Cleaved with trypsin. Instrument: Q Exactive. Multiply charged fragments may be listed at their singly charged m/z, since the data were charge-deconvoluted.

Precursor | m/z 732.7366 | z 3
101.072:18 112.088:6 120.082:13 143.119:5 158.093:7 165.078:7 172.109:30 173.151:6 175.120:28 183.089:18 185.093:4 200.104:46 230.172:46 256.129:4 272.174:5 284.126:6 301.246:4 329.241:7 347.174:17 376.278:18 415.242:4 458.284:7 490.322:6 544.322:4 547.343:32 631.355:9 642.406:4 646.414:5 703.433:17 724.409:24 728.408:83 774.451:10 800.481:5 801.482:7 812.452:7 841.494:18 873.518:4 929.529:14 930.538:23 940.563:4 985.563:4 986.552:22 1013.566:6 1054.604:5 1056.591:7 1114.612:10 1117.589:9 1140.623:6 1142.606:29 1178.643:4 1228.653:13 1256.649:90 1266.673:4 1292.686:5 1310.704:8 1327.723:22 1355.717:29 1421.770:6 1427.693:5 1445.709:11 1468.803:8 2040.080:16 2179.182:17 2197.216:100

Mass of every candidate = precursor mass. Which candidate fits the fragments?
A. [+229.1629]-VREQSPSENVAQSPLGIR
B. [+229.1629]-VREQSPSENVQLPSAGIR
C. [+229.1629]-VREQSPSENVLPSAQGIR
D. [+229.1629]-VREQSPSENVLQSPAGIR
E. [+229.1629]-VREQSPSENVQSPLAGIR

Answer: C
Count the b and y ions that match: 10 for A, 10 for B, 14 for C, 12 for D and 10 for E.

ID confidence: confident, 98%
Fragment ions:
175.120 → y1
544.322 → y5
631.355 → y6
728.408 → y7
841.494 → y8
940.563 → y9
1054.604 → y10
329.241 → b1
415.242 → b5^2+
1013.566 → b7
1142.606 → b8
1256.649 → b9
1355.717 → b10
1468.803 → b11
158.093 → y1-NH3
812.452 → b5-NH3
301.246 → a1
985.563 → a7
1114.612 → a8
1228.653 → a9
1327.723 → a10
256.129 → internal PSA
101.072 → Imm-Q
112.088 → Imm-R-NH3
230.172 → intact tag